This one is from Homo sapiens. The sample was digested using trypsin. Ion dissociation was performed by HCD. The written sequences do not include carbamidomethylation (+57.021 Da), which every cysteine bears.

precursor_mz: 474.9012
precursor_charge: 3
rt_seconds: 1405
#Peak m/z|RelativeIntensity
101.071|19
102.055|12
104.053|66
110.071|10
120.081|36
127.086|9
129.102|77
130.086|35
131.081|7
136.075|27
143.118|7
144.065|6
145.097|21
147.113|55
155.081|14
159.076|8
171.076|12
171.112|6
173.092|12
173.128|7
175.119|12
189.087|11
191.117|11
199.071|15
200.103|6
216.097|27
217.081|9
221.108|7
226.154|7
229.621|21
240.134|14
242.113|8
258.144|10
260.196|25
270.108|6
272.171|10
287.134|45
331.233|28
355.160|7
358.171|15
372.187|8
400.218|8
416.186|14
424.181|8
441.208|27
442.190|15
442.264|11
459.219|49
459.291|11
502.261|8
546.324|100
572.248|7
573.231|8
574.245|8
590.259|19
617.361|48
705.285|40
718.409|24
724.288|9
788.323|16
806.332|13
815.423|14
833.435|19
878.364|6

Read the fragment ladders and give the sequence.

Since the precursor at m/z 474.9012 has charge 3+, its neutral mass is 1421.682 Da.

Beginning at water plus a proton (19.018), read the y ions from the C-terminus:
y1 147.113: +128.095 = K
y2 260.196: +113.083 = L/I
y3 331.233: +71.037 = A
y4 459.291: +128.058 = Q
y5 546.324: +87.033 = S
y6 617.361: +71.037 = A
y7 718.409: +101.048 = T
y8 833.435: +115.026 = D
The whole peptide (MH+) lies 589.25 above the last y ion, matching residues left unassigned

b ions in order from the N-terminus, measured from a proton (1.007):
b2 258.144: +257.137 = a gap that could be E + K, or R + T
b3 372.187: +114.043 = N
b4 459.219: +87.032 = S
b5 590.259: +131.040 = M
b6 705.285: +115.026 = D
b7 806.332: +101.047 = T

What the steps support is [257.137 Da]NSMDTASQALK; they leave the rest open. Any L could be I.

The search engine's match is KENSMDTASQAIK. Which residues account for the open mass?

257.137: KE, 257.138 by calculation
Total: 1421.682 Da calculated, 1421.682 Da from the precursor.

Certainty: almost certain
Annotated peaks: immonium Q (101.071); immonium E (102.055); immonium M (104.053); y1-H2O (129.102); y1-NH3 (130.086); int. AS-CO (131.081); int. TA-CO (145.097); y1 (147.113); int. TA-H2O (155.081); int. AS (159.076); int. TA (173.092); int. DT-CO (189.087); int. DT-H2O (199.071); int. QA (200.103); int. SQ (216.097); int. DT (217.081); b4-H2O 2+ (221.108); b2-H2O (240.134); b2 (258.144); y2 (260.196); int. ASQ (287.134); y3 (331.233); b3-NH3 (355.160); int. ASQA (358.171); b3 (372.187); int. SQAI (400.218); b4-H2O (441.208); b4-NH3 (442.190); y4-NH3 (442.264); b4 (459.219); y4 (459.291); y5 (546.324); b5-H2O (572.248); b5-NH3 (573.231); b5 (590.259); y6 (617.361); b6 (705.285); y7 (718.409); b7-H2O (788.323); b7 (806.332); y8-H2O (815.423); y8 (833.435)